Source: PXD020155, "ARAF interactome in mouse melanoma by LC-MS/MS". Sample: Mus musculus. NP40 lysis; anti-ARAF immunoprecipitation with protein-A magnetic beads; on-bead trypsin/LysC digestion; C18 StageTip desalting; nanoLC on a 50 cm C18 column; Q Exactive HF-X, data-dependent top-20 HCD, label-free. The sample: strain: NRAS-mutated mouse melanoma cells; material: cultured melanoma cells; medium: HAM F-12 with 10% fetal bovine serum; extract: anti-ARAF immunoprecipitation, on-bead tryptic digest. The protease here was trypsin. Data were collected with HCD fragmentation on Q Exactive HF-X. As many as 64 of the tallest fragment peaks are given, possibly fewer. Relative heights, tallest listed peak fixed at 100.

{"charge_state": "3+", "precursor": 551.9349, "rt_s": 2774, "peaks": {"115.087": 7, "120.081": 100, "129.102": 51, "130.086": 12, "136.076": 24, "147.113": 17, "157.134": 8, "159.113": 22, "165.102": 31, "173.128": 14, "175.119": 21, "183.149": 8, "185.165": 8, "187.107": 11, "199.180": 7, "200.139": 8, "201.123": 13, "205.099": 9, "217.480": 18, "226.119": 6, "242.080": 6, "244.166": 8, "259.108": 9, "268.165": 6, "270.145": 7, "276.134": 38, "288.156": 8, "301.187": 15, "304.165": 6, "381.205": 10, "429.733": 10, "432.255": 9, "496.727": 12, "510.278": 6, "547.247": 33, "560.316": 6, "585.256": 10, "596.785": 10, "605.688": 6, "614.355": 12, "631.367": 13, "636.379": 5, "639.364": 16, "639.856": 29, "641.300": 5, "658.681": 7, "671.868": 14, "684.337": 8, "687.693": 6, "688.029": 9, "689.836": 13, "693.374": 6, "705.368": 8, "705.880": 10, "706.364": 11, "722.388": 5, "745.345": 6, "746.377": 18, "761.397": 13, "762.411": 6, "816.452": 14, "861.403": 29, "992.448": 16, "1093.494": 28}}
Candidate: FQVSVTMDDAQKER (99%)
Modified residues: none
Formula: C69H112N20O25S
Precursor error: +0.0 ppm
Bonds covered: 10 of 13
Protein: Serine/threonine-protein kinase WNK1 (Wnk1, P83741)
Location: 1855-1868
Species: Mus musculus
Precursor neutral mass: 1652.783 Da
Order not fixed by the main ion series: F1-Q2, V3-S4, D9-A10
Annotated peaks: 175.119 y1 | 304.165 y2 | 432.255 y3 | 560.316 y4 | 746.377 y6 | 861.403 y7 | 992.448 y8 | 496.727 y8 2+ | 1093.494 y9 | 547.247 y9 2+ | 596.785 y10 2+ | 689.836 y12 2+ | 276.134 b2 | 745.345 y13-NH3 2+ | 259.108 b2-NH3 | 270.145 internal SVT-H2O | 288.156 internal SVT | 120.081 Imm-F